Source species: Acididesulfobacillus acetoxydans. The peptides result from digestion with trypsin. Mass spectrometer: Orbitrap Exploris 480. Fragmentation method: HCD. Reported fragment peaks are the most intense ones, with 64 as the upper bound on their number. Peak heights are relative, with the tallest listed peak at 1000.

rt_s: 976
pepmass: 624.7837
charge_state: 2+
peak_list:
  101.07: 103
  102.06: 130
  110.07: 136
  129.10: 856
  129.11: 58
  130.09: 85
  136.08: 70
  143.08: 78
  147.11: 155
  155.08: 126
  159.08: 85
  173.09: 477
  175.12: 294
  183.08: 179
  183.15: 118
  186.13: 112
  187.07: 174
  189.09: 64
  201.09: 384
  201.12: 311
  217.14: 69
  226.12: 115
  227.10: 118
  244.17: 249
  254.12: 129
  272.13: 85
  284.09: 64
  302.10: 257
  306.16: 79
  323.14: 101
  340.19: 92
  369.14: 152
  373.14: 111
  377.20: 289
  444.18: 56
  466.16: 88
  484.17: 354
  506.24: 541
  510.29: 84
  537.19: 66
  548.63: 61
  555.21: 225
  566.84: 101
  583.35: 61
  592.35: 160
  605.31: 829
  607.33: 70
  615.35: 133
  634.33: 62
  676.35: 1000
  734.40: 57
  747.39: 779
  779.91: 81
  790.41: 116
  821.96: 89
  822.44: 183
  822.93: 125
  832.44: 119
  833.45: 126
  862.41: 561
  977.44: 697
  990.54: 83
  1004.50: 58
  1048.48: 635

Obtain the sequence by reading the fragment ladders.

The uncharged mass of the precursor at m/z 624.7837 (2+) is 1247.553 Da.

Reading the y ions from the C-terminus, with water plus a proton (19.018) as the start:
y1 175.12: +156.10 = R
y2 306.16: +131.04 = M
y3 377.20: +71.04 = A
y4 506.24: +129.04 = E
y5 605.31: +99.07 = V
y6 676.35: +71.04 = A
y7 747.39: +71.04 = A
y8 862.41: +115.02 = D
y9 977.44: +115.03 = D
y10 1048.48: +71.04 = A
Last y -> MH+ (whole peptide): 200.08 = maybe A + E, or C + P; order not shown

The b series goes from the N-terminus, and its starting value is a proton (1.007):
b2 201.09: +200.08 = maybe A + E; order not shown
b3 272.13: +71.04 = A

What the steps support is [gap 200.08]ADDAAVEAMR; they leave the rest open.

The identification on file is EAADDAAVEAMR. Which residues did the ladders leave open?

EA accounts for the 200.08 gap (calc. 200.080).
The whole peptide comes to 1247.545 Da, against 1247.553 measured.

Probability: 0.99
Peak labels: a1 (102.06), immonium R (129.11), internal AA (143.08), internal AD-CO (159.08), a2 (173.09), y1 (175.12), b2-H2O (183.08), internal AD (187.07), b2 (201.09), b3-H2O (254.12), b3 (272.13), internal ADD (302.10), y2 (306.16), b4-H2O (369.14), internal AADD (373.14), y3 (377.20), b5-H2O (484.17), y4 (506.24), b6-H2O (555.21), y5 (605.31), y6 (676.35), y7 (747.39), y8 (862.41), y9 (977.44), y10 (1048.48)